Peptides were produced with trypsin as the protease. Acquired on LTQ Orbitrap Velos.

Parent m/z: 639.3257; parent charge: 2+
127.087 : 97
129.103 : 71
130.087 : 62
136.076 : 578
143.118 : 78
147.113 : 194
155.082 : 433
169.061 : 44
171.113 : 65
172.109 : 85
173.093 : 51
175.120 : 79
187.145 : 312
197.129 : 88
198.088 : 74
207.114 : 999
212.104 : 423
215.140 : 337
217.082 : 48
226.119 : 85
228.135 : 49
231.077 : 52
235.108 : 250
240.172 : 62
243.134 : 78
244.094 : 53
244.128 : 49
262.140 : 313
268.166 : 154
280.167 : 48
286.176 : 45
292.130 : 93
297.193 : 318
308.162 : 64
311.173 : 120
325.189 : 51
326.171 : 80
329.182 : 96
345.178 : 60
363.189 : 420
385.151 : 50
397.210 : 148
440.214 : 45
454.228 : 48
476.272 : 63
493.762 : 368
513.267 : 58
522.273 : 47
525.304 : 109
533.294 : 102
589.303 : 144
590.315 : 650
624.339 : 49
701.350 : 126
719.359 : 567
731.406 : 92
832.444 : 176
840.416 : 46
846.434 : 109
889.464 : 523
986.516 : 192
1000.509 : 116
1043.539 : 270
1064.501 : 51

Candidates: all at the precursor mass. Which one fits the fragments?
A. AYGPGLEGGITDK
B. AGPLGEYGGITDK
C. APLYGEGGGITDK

A, i.e. AYGPGLEGGITDK.

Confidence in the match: confident
Assigned peaks:
147.113 → y1 +K
262.140 → y2 +D
363.189 → y3 +T
476.272 → y4 +I
533.294 → y5 +G
590.315 → y6 +G
719.359 → y7 +E
832.444 → y8 +L
889.464 → y9 +G
986.516 → y10 +P
493.762 → y10^2+
1043.539 → y11 +G
522.273 → y11^2+
235.108 → b2 +AY
292.130 → b3 +G
129.103 → y1-H2O
130.087 → y1-NH3
244.128 → y2-H2O
345.178 → y3-H2O
701.350 → y7-H2O
513.267 → y11-H2O^2+
207.114 → a2
127.087 → int(GP-CO)
143.118 → int(GL-CO)
155.082 → int(GP)
171.113 → int(GL)
187.145 → int(IT-CO)
197.129 → int(IT-H2O)
212.104 → int(GPG)
215.140 → int(IT)
217.082 → int(TD)
228.135 → int(GGI)
243.134 → int(LE)
244.094 → int(EGG)
268.166 → int(PGL)
325.189 → int(GPGL)
329.182 → int(GGIT)
397.210 → int(PGLE)
454.228 → int(PGLEG)
136.076 → imm(Y)